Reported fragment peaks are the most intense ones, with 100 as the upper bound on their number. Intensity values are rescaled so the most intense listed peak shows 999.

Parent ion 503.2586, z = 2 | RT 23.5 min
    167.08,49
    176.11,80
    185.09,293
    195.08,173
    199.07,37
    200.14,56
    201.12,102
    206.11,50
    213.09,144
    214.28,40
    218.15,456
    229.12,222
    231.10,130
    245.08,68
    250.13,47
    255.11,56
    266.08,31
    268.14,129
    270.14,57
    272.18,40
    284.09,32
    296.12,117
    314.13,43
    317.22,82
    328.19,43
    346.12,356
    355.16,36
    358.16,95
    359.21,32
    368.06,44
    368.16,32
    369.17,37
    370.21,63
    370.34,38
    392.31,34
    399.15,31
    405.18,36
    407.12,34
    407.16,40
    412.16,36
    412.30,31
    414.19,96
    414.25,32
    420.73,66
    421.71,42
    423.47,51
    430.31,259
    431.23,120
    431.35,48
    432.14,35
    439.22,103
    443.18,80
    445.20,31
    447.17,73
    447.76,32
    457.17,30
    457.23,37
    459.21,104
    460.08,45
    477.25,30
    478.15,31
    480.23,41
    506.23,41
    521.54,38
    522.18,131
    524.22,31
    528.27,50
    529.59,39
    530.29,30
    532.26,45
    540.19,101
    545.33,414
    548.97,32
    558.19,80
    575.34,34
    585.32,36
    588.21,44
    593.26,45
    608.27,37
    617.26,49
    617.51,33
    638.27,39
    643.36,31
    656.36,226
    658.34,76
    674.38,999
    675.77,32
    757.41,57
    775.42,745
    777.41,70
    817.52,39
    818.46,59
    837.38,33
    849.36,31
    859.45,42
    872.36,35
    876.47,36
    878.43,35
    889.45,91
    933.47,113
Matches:
* ETTEDLVAK | near certain
Calculated monoisotopic mass: 1004.5026 Da | Mass error: +0.0 ppm | Intensity explained: 50% | Backbone bonds with an ion: 7 of 8 | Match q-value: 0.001 | Protein match: Electron transfer flavoprotein subunit beta (Etfb, Q68FU3) | Position in protein: 240-248 | Neutral mass: 1004.503 Da | Specificity: one end was not made by the enzyme | Order not fixed by the main ion series: A8-K9
Explained peaks: y6 674.38, y7 775.42, y2 218.15, y5 545.33, internal TED 346.12, y4 430.31, y6-H2O 656.36, b2-H2O 213.09, b2 231.10, internal TEDL 459.21, y2-NH3 201.12, internal EDL 358.16, y3 317.22, b4-H2O 443.18, internal ED 245.08, y7-H2O 757.41, y2-H2O 200.14, internal DLV 328.19, y8-NH3 859.45, internal EDLV 457.23, y8 876.47, y4-H2O 412.30

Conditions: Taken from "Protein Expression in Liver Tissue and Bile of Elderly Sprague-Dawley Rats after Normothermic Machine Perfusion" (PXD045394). organism=Rattus norvegicus. Sample details: strain: Sprague-Dawley; material: liver tissue. Proteins were proteolysed with trypsin. Instrument | impact II.